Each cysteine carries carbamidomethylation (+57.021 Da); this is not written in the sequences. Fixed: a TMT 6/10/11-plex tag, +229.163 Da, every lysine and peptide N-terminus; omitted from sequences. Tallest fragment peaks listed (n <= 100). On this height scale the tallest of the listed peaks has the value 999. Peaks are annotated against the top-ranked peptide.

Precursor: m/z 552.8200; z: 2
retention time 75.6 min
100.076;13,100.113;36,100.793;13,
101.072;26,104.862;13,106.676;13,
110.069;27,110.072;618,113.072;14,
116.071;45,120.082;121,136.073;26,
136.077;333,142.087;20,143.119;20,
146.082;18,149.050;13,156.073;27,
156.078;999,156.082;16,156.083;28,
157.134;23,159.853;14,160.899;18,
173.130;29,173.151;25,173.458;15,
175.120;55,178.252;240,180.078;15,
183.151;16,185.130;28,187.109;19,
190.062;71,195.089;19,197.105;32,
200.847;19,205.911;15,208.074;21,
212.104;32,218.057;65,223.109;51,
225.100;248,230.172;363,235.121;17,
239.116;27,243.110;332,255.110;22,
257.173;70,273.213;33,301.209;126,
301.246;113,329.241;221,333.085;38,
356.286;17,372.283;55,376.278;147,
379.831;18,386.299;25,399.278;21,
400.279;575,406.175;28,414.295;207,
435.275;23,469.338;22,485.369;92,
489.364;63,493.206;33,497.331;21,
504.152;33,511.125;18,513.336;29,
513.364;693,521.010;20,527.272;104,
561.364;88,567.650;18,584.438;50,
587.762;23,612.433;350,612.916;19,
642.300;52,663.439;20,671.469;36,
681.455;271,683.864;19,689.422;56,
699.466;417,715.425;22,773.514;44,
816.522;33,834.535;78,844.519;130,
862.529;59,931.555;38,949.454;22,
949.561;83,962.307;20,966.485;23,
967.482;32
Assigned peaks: Imm-H 110.072; Imm-Y 136.077; y1 156.078; int. AI-CO 157.134; int. AI 185.130; int. VS 187.109; y2-H2O 225.100; tag ion 230.172; y2 243.110; a1 301.246; b1 329.241; a2 372.283; b2 400.279; y3 406.175; a3 485.369; y4 493.206; b3 513.364; a4 584.438; b4 612.433; a5 671.469; b5-H2O 681.455; b5 699.466; a6 834.535; b6-H2O 844.519; b6 862.529; b7-H2O 931.555; b7 949.561
Best hit: VAIVSYSH (confidence 99%)
Calculated monoisotopic mass: 1103.6178 Da
Precursor mass error: +6.9 ppm
Bonds covered: 7 of 7
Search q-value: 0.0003
Protein's organism: Desulfitobacterium hafniense
Measured neutral mass: 1103.625 Da

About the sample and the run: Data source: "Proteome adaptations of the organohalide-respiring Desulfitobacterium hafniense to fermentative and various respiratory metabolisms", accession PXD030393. The sample was taken from Desulfitobacterium hafniense DCB-2. Experimental condition: strain: DCB-2; material: cells; extract: OFF-Gel peptide fraction; fraction: 10. Digestion: trypsin. Peptides were fragmented with HCD and the spectra were recorded on Orbitrap Fusion Lumos.